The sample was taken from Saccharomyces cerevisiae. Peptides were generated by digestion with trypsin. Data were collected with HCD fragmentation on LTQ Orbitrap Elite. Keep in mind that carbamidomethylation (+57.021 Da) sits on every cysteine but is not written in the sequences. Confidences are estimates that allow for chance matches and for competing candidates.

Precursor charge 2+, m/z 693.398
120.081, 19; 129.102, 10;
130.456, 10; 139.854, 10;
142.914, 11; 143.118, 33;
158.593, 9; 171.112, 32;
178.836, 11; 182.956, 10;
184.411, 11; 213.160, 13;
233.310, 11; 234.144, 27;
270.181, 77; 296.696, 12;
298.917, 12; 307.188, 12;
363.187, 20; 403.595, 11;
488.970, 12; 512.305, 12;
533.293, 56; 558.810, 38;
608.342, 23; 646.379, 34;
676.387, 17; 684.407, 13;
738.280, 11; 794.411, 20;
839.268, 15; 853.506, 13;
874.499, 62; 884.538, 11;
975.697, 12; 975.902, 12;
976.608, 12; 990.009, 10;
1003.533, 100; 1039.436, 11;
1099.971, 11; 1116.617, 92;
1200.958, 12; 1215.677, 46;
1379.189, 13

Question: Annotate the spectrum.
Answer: y2 +SK = 234.14, y3 +E = 363.19, y5 +GI = 533.29, y6 +L = 646.38, y7 +K(succ) = 874.50, y8 +E = 1003.53, y9 +L = 1116.62, y9++ = 558.81, y10 +V = 1215.68, y10++ = 608.34, b2 +GI = 171.11, b3 +V = 270.18, b5 +LE = 512.31, b7 +K(succ)L = 853.51, y1-H2O = 129.10, a2 = 143.12, internal IV = 213.16

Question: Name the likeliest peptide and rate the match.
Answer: GIVLEK(succ)LGIESK
Chance of being right: 99%
Runners-up: none